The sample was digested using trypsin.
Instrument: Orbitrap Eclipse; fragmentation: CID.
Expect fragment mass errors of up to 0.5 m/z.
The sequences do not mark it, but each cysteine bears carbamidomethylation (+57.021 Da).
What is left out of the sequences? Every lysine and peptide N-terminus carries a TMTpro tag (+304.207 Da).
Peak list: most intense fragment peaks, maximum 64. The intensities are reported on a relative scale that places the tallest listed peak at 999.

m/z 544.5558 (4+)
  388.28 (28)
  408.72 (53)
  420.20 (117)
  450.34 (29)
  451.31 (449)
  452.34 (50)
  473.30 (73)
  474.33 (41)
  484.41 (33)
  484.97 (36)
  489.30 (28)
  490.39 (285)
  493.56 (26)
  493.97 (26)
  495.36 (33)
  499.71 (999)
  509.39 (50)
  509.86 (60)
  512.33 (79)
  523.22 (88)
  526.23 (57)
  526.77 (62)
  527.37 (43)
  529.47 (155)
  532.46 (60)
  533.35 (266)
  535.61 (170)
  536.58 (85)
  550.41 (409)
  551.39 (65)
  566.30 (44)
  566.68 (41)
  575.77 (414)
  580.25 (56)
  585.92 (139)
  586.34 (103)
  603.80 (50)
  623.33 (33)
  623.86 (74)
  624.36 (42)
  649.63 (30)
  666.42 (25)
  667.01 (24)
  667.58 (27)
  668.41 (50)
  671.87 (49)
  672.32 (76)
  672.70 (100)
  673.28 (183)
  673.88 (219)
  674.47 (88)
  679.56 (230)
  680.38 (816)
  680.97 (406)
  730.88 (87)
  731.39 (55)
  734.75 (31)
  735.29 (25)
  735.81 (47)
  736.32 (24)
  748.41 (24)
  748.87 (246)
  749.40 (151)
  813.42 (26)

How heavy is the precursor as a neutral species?
By the relation M = (m/z − 1.00728) × 4, M is 2174.194 Da.

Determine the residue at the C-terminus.
Lysine, written K.

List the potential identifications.
DVSQSRPVGEHEVK [very high, 99%]

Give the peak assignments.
[(420.20, "b1"), (451.31, "y1"), (452.34, "y1 isotope"), (499.71, "b11 3+"), (533.35, "y2-NH3"), (550.41, "y2"), (575.77, "b13 3+"), (586.34, "y13 3+"), (679.56, "y3"), (680.38, "b10 2+"), (748.87, "b11 2+")]

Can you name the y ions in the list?
y1, y2, y3 and y13.

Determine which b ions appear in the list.
b1, b10, b11 and b13.

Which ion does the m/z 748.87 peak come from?
m/z 748.87 is b11 2+: the first 11 residues (DVSQSRPVGEH), charge 2+.

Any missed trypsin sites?
Zero.